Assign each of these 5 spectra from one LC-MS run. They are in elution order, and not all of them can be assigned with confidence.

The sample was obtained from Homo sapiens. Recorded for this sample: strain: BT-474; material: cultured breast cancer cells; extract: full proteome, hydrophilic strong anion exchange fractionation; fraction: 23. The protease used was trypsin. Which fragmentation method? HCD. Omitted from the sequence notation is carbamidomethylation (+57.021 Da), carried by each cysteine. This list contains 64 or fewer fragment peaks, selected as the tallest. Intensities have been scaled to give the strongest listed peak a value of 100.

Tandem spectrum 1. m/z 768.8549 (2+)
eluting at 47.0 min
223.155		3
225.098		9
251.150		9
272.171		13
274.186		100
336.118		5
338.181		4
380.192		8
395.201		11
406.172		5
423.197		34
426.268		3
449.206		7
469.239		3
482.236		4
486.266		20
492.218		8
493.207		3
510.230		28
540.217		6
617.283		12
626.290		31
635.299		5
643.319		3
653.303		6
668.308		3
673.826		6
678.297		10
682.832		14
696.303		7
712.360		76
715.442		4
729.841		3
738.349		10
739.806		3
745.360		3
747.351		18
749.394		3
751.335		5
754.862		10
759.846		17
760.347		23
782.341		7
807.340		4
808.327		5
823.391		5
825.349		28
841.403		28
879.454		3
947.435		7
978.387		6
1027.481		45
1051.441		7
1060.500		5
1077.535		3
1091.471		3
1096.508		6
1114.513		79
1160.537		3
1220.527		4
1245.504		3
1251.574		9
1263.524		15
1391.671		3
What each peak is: 274.186: y2, 1114.513: y9, 712.360: y6, 1027.481: y8, 423.197: b3, 626.290: y10 2+, 841.403: y7, 825.349: b6, 510.230: b4, 760.347: prec-NH3 2+, 486.266: y4, 759.846: prec-H2O 2+, 1263.524: b10, 682.832: y11 2+, 617.283: y10-H2O 2+, 395.201: a3, 678.297: b5-H2O, 225.098: internal-HS, 251.150: internal-LH, 1251.574: y10, 492.218: b4-H2O, 696.303: b5, 1051.441: b8, 673.826: y11-H2O 2+, 540.217: internal-HSWE, 1096.508: y9-H2O, 823.391: y7-H2O, 338.181: internal-LHS, 807.340: b6-H2O, 482.236: a4, 223.155: internal-LH-CO, 1245.504: b10-H2O, 469.239: y4-NH3
First choice: [+43.0058]-ELHSWEPEPDVR
ID confidence: 99%
Other candidates: -
Mods: carbamylation on the N-terminus; Intensity explained: 80%; Order not fixed by the main ion series: P7-E8, P9-D10, V11-R12

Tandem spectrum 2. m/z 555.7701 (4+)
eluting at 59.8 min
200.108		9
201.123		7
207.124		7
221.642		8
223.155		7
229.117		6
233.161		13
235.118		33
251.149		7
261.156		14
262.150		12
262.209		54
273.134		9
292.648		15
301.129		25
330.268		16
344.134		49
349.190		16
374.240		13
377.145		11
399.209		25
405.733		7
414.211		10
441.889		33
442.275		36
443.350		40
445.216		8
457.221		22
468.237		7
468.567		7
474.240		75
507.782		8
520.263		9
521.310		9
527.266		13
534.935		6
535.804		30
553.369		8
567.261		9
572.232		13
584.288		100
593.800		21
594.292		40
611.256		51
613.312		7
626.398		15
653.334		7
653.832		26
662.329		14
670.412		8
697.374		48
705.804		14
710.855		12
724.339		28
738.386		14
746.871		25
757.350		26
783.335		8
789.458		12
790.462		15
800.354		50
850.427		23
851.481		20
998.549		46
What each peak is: 584.288: y5, 474.240: y12 3+, 611.256: internal-PHFND, 800.354: b6, 344.134: b2, 697.374: y6, 235.118: internal-PH, 441.889: y11 3+, 724.339: internal-PHFNDI, 399.209: y3, 457.221: b3, 593.800: y10 2+, 349.190: y6 2+, 292.648: y5 2+, 662.329: y11 2+, 705.804: b11 2+, 527.266: y4, 710.855: y12 2+, 262.150: y2, 377.145: internal-FND, 200.108: y3 2+, 567.261: y5-NH3, 520.263: y9 2+, 405.733: y7 2+, 207.124: internal-PH-CO, 251.149: internal-HI, 223.155: internal-HI-CO, 201.123: internal-ID-CO, 229.117: internal-ID
First choice: [+43.0058]-YHIDLDPHFNDILGQHSR
ID confidence: 99%
Other candidates: -
Mods: carbamylation on the N-terminus; Intensity explained: 53%; Order not fixed by the main ion series: Y1-H2, D4-D6, N10-D11, S17-R18

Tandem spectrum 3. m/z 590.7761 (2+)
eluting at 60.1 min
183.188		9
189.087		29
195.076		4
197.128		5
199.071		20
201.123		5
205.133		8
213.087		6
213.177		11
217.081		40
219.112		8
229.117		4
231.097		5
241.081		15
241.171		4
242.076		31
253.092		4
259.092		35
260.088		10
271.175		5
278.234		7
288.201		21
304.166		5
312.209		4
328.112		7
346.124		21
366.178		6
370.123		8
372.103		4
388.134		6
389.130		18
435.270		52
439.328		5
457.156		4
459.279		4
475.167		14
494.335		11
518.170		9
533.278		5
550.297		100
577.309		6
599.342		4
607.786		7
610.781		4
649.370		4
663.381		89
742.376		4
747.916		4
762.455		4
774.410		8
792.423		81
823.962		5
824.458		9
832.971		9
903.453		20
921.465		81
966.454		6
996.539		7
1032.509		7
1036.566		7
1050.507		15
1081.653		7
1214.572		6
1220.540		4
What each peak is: 550.297: y4, 663.381: y5, 792.423: y6, 921.465: y7, 435.270: y3, 259.092: internal-EE, 242.076: b2-H2O, 288.201: y2, 903.453: y7-H2O, 389.130: b3, 241.081: internal-EE-H2O, 1050.507: y8, 260.088: b2, 518.170: b4, 774.410: y6-H2O, 370.123: internal-EEE-H2O, 388.134: internal-EEE, 231.097: internal-EE-CO, 201.123: internal-ID-CO, 271.175: y2-NH3, 229.117: internal-ID
First choice: [+43.0058]-SEEEIDFLR
ID confidence: 99%
Other candidates: -
Mods: carbamylation on the N-terminus; Intensity explained: 64%; Order not fixed by the main ion series: L8-R9

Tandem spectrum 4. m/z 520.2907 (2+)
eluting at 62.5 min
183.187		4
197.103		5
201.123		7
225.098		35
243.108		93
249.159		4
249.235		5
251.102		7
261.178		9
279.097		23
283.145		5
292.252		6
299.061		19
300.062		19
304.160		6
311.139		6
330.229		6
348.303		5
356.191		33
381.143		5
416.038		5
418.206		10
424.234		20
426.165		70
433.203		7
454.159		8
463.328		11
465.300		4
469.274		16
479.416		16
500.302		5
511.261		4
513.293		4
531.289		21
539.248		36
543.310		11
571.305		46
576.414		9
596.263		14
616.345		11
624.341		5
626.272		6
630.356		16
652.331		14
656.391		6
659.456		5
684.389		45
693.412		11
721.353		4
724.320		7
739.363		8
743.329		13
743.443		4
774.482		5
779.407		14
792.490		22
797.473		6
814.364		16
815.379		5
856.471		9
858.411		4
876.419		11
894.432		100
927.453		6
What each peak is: no assignments
First choice: [+42.0106]-ISLLFYNK
ID confidence: 55%
Other candidates: other, probability 45%

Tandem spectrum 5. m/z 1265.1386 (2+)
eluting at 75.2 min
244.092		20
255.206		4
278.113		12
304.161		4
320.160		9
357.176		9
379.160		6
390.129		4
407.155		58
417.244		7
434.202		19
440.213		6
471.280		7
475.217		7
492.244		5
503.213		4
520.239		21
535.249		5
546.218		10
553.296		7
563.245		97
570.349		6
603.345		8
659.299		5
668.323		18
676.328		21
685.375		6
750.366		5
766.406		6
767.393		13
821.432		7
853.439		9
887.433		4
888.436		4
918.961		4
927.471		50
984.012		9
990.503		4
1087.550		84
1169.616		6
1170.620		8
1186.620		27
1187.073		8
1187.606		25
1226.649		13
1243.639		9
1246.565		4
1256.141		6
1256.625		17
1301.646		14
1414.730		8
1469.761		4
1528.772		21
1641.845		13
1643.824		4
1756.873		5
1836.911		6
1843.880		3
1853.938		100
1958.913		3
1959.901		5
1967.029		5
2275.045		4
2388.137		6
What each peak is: 1853.938: y16, 563.245: b4, 1087.550: y9, 407.155: internal-YNE, 927.471: y16 2+, 1186.620: y10, 1528.772: y13, 520.239: internal-YNEI, 676.328: b5, 244.092: internal-NE, 434.202: b3, 668.323: internal-PDINLD, 1256.625: prec-NH3 2+, 1301.646: y11, 1641.845: y14, 278.113: internal-YN, 546.218: b4-NH3, 984.012: y17 2+, 357.176: internal-NEI, 320.160: b2, 853.439: y7, 603.345: y5, 1414.730: y12, 553.296: internal-PDINL, 417.244: y3, 821.432: y14 2+, 766.406: y6, 440.213: internal-PDIN, 1836.911: y16-NH3, 535.249: a4, 1967.029: y17, 1756.873: y15, 659.299: b5-NH3, 990.503: y8, 918.961: y16-NH3 2+, 304.161: y2
First choice: [+43.0058]-IYNEIPDINLDVPHSYSVLER
ID confidence: 99%
Other candidates: -
Mods: carbamylation on the N-terminus; Intensity explained: 80%; Order not fixed by the main ion series: I1-Y2, S17-V18, E20-R21